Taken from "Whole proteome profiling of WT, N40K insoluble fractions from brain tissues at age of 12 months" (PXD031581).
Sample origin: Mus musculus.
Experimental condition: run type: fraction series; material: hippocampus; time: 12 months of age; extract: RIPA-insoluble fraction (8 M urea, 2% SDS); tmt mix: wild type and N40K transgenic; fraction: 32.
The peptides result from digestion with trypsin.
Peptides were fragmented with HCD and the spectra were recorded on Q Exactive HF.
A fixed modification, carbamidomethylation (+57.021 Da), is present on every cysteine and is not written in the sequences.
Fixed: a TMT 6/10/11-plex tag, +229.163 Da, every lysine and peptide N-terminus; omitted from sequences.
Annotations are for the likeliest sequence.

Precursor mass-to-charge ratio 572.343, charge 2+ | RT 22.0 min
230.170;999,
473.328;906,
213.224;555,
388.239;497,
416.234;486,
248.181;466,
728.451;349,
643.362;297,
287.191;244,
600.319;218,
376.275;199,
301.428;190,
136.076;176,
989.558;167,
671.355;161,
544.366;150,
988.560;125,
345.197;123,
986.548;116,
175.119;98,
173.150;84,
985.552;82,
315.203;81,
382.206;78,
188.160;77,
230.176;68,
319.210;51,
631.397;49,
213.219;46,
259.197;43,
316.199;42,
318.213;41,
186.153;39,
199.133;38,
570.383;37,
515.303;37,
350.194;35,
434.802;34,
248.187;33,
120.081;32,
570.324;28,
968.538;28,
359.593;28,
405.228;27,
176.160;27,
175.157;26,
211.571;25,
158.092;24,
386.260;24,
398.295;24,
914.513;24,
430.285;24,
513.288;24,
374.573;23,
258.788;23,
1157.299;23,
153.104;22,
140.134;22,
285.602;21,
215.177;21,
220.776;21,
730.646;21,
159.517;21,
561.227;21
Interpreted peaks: y1+ (376.275), y2+ (473.328), y3+ (544.366), y4+ (631.397), y4++ (316.199), y5+ (728.451), b1+ (287.191), b2+ (416.234), b3+ (513.288), b4+ (600.319), b5+ (671.355), a1+ (259.197), a2+ (388.239), a5+ (643.362), cleaved tag (230.170)
Candidates, best first:
* GEPSAPK [0.99]
PTMs: only the fixed ones
Chemical formula: C45[13C]8H88N10[15N]2O15
Monoisotopic mass: 1142.6701 Da
Matched intensity: 57%
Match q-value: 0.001
Protein's organism: Mus musculus
Observed mass: 1142.671 Da
Residues the ladder does not order: none